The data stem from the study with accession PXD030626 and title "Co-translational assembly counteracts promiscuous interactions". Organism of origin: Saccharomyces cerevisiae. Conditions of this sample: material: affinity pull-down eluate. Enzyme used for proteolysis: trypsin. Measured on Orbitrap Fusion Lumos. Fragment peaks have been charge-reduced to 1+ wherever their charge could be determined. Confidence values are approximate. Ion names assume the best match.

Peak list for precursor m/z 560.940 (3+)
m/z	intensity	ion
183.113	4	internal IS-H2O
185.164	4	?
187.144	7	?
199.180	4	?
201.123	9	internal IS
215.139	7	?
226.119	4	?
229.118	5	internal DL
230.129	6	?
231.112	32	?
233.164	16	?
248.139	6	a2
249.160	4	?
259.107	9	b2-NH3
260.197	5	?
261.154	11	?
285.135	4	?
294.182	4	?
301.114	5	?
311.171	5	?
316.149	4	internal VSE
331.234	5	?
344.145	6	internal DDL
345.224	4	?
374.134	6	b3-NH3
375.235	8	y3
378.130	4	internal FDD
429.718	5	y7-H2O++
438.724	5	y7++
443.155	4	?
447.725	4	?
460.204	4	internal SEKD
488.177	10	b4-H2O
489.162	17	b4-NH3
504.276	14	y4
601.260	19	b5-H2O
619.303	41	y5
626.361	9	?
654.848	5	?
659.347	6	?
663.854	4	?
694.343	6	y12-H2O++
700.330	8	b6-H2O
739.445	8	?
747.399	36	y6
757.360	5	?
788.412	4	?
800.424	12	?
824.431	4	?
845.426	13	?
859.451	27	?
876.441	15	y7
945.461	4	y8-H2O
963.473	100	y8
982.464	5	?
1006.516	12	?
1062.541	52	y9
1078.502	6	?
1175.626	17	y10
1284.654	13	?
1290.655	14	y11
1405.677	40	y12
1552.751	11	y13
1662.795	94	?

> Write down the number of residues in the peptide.
It has 14 residues.

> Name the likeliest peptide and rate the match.
QFDDLVSEKDEISR
Est. probability: 99%
Close rivals: n/a

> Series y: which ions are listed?
y3, y4, y5, y6, y7, y8, y9, y10, y11, y12 and y13.